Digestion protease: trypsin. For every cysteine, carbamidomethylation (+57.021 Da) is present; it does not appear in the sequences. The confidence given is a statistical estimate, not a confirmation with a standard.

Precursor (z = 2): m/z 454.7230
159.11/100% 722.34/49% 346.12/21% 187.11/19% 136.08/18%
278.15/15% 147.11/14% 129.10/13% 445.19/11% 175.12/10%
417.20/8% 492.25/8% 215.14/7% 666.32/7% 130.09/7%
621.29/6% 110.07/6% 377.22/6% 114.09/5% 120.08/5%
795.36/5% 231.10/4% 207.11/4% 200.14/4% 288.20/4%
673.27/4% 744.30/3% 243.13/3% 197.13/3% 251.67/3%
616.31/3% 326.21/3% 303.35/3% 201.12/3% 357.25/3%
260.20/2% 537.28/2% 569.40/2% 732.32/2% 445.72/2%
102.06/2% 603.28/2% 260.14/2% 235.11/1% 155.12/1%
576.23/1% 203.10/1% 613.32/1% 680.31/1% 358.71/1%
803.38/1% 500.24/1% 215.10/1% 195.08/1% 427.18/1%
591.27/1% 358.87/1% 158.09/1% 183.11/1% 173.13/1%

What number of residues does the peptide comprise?
Its length is 8 residues.

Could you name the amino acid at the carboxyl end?
Lysine [K].

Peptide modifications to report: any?
None.

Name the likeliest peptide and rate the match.
SVTEDVMK, 90%

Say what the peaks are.
imm E	102.06
y1-H2O	129.10
y1-NH3	130.09
y1	147.11
a2	159.11
int(VT-CO)	173.13
int(VT-H2O)	183.11
b2	187.11
int(VT)	201.12
int(TE-CO)	203.10
int(DV)	215.10
int(TE)	231.10
y2-H2O	260.14
y2	278.15
int(TED)	346.12
y3	377.22
b4	417.20
int(VTED)	445.19
prec-H2O++	445.72
y4	492.25
y5-H2O	603.28
y5	621.29
y6	722.34

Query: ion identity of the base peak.
The peak at m/z 159.11 belongs to a2, i.e. the first 2 residues (SV), charge 1+, minus CO.